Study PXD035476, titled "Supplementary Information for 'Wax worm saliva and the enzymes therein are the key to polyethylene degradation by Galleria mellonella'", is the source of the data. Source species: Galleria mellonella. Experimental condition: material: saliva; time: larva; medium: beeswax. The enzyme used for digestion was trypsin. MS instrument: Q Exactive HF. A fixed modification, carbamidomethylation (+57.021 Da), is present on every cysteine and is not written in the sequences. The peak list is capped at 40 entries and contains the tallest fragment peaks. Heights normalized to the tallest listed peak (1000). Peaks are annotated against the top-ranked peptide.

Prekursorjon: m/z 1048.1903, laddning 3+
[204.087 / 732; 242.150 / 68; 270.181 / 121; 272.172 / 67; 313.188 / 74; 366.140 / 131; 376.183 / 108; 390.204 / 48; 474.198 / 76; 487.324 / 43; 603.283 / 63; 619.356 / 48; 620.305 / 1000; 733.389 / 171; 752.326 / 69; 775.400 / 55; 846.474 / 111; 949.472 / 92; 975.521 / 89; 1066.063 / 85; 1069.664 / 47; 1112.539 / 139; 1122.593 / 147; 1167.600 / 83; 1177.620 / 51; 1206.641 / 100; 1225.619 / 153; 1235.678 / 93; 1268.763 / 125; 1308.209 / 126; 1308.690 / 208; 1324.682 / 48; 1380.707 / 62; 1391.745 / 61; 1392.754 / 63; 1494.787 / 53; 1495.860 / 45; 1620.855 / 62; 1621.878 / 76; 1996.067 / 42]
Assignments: 376.18 (y3), 620.31 (y5), 733.39 (y6), 846.47 (y7), 975.52 (y8), 1122.59 (y9), 1235.68 (y10), 1391.75 (y12), 1620.86 (y14), 1066.06 (y19^2), 1177.62 (b12), 603.28 (y5-NH3), 775.40 (b8-NH3), 204.09 (HexNAc), 366.14 (HexHexNAc), 1206.64 (Y0^2), 1308.21 (Y1^2), 270.18 (internal GVI), 390.20 (internal IFE), 474.20 (internal PFND), 1392.75 (y12 iso1)
Suggested sequence: APIPEGN[Glycan:HexNAc2Hex2]ITQGVIFELLPFNDK (prob. 90%)
Modified residues: an N-glycan of composition HexNAc2Hex2 on N7
Formula: C140H220N28O53
Calculated monoisotopic mass: 3141.5381 Da
Precursor mass error: +3.5 ppm
Cleavages seen: 10 of 21
Precursor neutral mass: 3141.549 Da
Stretches of unproven order: A1-I3, P4-I8, T9-Q10, G11-V12, P18-F19, N20-K22